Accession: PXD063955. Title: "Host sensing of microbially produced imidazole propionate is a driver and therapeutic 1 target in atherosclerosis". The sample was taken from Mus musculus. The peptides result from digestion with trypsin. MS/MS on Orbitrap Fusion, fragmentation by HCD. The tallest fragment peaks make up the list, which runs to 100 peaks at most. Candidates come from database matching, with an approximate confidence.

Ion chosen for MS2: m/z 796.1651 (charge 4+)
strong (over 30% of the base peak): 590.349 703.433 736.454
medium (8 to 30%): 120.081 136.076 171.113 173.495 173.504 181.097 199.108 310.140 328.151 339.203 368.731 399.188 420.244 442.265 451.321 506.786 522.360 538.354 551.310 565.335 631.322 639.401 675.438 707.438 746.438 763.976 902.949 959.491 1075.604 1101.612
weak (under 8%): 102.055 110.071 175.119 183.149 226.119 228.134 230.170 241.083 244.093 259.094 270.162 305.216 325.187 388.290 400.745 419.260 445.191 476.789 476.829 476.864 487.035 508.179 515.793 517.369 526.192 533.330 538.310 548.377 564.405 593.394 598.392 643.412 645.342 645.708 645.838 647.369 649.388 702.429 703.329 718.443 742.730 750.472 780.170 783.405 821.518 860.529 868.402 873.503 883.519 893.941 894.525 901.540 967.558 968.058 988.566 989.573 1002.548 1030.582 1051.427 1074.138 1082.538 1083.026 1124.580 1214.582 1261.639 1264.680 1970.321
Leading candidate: (tmtpro)-DLGLPTEAYISVEEVHDDGTPTSK(tmtpro) (99%)
Elemental formula: C127[13C]14H223N29[15N]4O49
Precursor error: -0.3 ppm
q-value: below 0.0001
Protein: 26S proteasome non-ATPase regulatory subunit 7 (Psmd7, P26516)
Protein positions: 130-153
Organism: Mus musculus
Observed mass: 3180.631 Da
Ions assigned:
102.055  immonium E
110.071  immonium H
136.076  immonium Y
171.113  int LG
181.097  int PT-H2O
199.108  int PT
241.083  int EE-H2O
259.094  int EE
305.216  intact tag
310.140  int PTE-H2O
328.151  int PTE
368.731  y4²⁺
399.188  int PTEA
419.260  y5²⁺
420.244  b1
451.321  y1
533.330  b2
538.354  y2
590.349  b3
631.322  y9²⁺
639.401  y3
675.438  a4
703.433  b4
718.443  y4-H2O
736.454  y4
883.519  b6-H2O
893.941  y14-H2O²⁺
894.525  y6
901.540  b6
902.949  y14²⁺
959.491  y15²⁺
1030.582  b7
1101.612  b8
1124.580  y8
1261.639  y9
1264.680  b9